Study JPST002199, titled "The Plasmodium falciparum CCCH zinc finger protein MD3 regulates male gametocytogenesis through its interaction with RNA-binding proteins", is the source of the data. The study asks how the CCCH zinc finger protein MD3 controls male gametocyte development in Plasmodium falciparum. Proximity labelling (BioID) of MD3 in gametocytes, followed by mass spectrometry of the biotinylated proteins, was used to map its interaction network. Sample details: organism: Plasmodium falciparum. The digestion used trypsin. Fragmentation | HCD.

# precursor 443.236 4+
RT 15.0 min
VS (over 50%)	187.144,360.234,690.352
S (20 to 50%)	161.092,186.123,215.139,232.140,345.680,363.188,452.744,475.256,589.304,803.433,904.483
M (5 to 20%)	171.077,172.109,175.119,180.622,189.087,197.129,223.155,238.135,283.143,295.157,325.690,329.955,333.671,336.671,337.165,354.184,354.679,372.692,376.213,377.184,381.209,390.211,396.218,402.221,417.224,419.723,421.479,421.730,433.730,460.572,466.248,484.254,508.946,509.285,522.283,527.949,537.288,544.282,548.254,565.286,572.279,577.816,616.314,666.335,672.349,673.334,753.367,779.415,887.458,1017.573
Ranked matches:
#1 STGKQNHITITNDKGR (99%)
Formula: C72H124N26O26 | Explained intensity: 81% | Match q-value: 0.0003 | Measured neutral mass: 1768.915 Da | Order not fixed by the main ion series: Q5-N6
Peak annotations: 690.352: y6, 187.144: int IT-CO, 360.234: y3, 232.140: y2, 904.483: y8, 161.092: a2, 589.304: y5, 475.256: y4, 345.680: y6^2, 452.744: y8^2, 803.433: y7, 215.139: int IT, 186.123: int GK, 189.087: b2, 377.184: b7^2, 527.949: y14^3, 673.334: y6-NH3, 572.279: y5-NH3, 753.367: b7, 175.119: y1, 421.730: y15^4 iso1, 509.285: y9^2, 171.077: b2-H2O, 402.221: y7^2, 484.254: b9^2, 238.135: y4^2, 421.479: y15^4, 577.816: y10^2, 172.109: y3-NH3^2, 337.165: y6-NH3^2, 887.458: y8-NH3, 396.218: y14^4, 336.671: y6-H2O^2, 295.157: y5^2, 616.314: b6, 466.248: y12^3, 197.129: int IT-H2O, 1017.573: y9, 433.730: b8^2, 672.349: y6-H2O, 508.946: y13^3, 180.622: y3^2